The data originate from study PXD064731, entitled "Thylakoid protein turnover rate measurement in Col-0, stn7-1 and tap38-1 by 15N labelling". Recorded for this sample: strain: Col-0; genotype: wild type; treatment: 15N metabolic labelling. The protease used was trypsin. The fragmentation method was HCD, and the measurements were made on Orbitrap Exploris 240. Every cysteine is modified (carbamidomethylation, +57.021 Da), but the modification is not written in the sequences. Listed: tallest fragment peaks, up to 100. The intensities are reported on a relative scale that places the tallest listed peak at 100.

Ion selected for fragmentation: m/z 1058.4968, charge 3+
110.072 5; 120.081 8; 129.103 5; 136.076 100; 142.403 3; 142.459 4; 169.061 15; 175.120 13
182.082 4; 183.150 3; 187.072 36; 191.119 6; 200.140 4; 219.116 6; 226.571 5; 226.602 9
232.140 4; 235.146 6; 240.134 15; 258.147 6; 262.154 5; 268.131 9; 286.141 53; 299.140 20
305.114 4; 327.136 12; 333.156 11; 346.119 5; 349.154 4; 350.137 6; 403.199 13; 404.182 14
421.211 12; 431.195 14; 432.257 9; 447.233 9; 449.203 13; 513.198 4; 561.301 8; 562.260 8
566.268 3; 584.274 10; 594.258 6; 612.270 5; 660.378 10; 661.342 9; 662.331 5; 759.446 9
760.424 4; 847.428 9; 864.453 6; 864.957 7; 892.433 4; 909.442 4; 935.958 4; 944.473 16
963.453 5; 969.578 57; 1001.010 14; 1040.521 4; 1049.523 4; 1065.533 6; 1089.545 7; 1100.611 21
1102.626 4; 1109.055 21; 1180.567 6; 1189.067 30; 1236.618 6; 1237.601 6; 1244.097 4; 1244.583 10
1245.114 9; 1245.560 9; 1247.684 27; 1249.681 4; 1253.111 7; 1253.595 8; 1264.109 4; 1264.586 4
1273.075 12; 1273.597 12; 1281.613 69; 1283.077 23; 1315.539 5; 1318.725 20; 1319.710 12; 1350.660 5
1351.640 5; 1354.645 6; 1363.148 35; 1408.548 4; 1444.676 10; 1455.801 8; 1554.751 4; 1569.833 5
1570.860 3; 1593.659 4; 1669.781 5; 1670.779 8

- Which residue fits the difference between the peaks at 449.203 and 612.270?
  Here the gap is 163.067, a match for tyrosine (Y) with its residue mass of 163.063.

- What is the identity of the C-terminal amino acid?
  Arginine, written R.

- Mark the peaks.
  - imm H, 110.07
- imm F, 120.08
- imm Y, 136.08
- b2-H2O, 169.06
- y1, 175.12
- b2, 187.07
- int. AF-CO, 191.12
- int. AF, 219.12
- a3, 258.15
- y2, 262.15
- b3-H2O, 268.13
- b3, 286.14
- int. YY-CO, 299.14
- int. YY, 327.14
- int. GQC, 346.12
- int. YGQ, 349.15
- a4, 421.21
- b4-H2O, 431.20
- y4, 432.26
- b4, 449.20
- y5, 561.30
- a5, 584.27
- b5-H2O, 594.26
- b5, 612.27
- y6, 660.38
- y7, 759.45
- y16^2, 864.45
- y16^2 13C, 864.96
- y17-NH3^2, 935.96
- y17^2, 944.47
- y25^3, 963.45
- y9, 969.58
- y18^2, 1001.01
- y19^2, 1065.53
- y10, 1100.61
- y20^2, 1109.06
- y21-NH3^2, 1180.57
- y21^2, 1189.07
- y22-H2O^2, 1244.10
- y22-NH3^2, 1244.58
- y11, 1247.68
- y22^2, 1253.11
- y23-NH3^2, 1273.08
- y23^2, 1281.61
- y12, 1318.73
- y24-NH3^2, 1354.65
- y24^2, 1363.15
- y25^2, 1444.68
- y13, 1455.80
- y14, 1569.83

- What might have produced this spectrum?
  EGVYYGQCSEICGTNHAFMPIVVEAVSR
Reliability: 99%